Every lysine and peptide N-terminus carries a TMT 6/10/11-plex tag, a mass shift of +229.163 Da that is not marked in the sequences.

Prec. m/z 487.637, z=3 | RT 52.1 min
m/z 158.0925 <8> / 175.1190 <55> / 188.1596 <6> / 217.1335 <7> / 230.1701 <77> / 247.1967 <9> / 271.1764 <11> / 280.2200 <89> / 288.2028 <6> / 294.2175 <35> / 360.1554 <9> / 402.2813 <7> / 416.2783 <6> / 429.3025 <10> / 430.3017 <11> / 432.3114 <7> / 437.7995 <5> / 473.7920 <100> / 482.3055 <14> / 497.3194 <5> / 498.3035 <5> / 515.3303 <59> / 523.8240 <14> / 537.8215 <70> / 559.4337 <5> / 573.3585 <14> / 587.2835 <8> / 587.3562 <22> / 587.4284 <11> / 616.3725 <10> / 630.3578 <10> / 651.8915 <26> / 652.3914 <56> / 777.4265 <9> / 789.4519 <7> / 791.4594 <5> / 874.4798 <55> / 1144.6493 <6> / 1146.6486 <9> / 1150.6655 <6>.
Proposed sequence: KPFDQVIR
Estimated probability: 99%
Molecular formula: C62[13C]8H115N15[15N]2O16 | Calculated monoisotopic mass: 1459.8917 Da | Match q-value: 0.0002 | Species: Drosophila melanogaster
Ion assignments:
m/z 158.0925 <8> <y(1)-NH3+> / 175.1190 <55> <y(1)+> / 188.1596 <6> <none> / 217.1335 <7> <none> / 230.1701 <77> <intact tag> / 247.1967 <9> <none> / 271.1764 <11> <y(2)-NH3+> / 280.2200 <89> <none> / 288.2028 <6> <y(2)+> / 294.2175 <35> <b(1)++> / 360.1554 <9> <int. PFD> / 402.2813 <7> <none> / 416.2783 <6> <b(3)++> / 429.3025 <10> <none> / 430.3017 <11> <none> / 432.3114 <7> <none> / 437.7995 <5> <none> / 473.7920 <100> <b(4)++> / 482.3055 <14> <none> / 497.3194 <5> <y(4)-H2O+> / 498.3035 <5> <y(4)-NH3+> / 515.3303 <59> <y(4)+> / 523.8240 <14> <none> / 537.8215 <70> <b(5)++> / 559.4337 <5> <a(1)+> / 573.3585 <14> <none> / 587.2835 <8> <int. PFDQV> / 587.3562 <22> <b(6)++> / 587.4284 <11> <b(1)+> / 616.3725 <10> <none> / 630.3578 <10> <y(5)+> / 651.8915 <26> <none> / 652.3914 <56> <none> / 777.4265 <9> <y(6)+> / 789.4519 <7> <none> / 791.4594 <5> <none> / 874.4798 <55> <y(7)+> / 1144.6493 <6> <none> / 1146.6486 <9> <none> / 1150.6655 <6> <none>.

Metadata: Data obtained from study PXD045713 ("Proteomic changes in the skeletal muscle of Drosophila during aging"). Taxon: Drosophila melanogaster. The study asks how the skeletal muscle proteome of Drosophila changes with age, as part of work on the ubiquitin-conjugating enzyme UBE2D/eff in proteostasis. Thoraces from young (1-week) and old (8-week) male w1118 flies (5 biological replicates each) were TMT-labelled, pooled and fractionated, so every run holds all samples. Experimental condition: run type: fraction series; strain: w1118; material: thorax (skeletal muscle), male; mixed conditions: age 1 week and 8 weeks; fraction: 5. Protein cleavage by trypsin. Data were collected with HCD fragmentation on Orbitrap Fusion.